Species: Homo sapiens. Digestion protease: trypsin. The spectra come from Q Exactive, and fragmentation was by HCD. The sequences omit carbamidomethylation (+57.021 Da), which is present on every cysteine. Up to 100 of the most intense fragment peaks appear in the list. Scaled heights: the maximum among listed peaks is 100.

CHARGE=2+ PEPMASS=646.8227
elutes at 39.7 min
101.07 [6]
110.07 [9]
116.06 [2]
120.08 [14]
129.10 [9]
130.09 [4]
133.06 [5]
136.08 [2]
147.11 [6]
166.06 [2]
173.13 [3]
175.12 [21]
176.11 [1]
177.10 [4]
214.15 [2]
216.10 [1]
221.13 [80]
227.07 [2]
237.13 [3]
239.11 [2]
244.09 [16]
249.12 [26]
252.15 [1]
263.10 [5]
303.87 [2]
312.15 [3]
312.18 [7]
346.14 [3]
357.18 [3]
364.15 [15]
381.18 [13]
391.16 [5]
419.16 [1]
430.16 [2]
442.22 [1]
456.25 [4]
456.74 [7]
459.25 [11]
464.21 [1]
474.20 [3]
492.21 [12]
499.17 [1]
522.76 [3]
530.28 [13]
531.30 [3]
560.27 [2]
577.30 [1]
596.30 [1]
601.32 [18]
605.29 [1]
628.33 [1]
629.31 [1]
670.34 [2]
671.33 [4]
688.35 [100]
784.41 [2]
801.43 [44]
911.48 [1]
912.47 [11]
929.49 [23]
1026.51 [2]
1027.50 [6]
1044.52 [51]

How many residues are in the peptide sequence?
Length: 11 residues.

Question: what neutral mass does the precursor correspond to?
1291.631 Da = 2 × (m/z − 1.00728).

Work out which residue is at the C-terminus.
Arginine (R)

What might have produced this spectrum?
TFDQISAAFHR - 99%

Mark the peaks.
175.12 = y1, 312.18 = y2, 459.25 = y3, 530.28 = y4, 601.32 = y5, 688.35 = y6, 801.43 = y7, 929.49 = y8, 1044.52 = y9, 522.76 = y9++, 596.30 = y10++, 249.12 = b2, 364.15 = b3, 492.21 = b4, 605.29 = b5, 442.22 = y3-NH3, 670.34 = y6-H2O, 671.33 = y6-NH3, 784.41 = y7-NH3, 911.48 = y8-H2O, 912.47 = y8-NH3, 456.25 = y8-H2O++, 456.74 = y8-NH3++, 1026.51 = y9-H2O, 1027.50 = y9-NH3, 346.14 = b3-H2O, 474.20 = b4-H2O, 221.13 = a2, 464.21 = a4, 577.30 = a5, 216.10 = int. DQ-CO, 244.09 = int. DQ, 263.10 = int. FD, 357.18 = int. DQI, 391.16 = int. FDQ, 101.07 = Imm-Q, 110.07 = Imm-H, 120.08 = Imm-F

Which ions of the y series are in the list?
y1, y2, y3, y4, y5, y6, y7, y8, y9 and y10.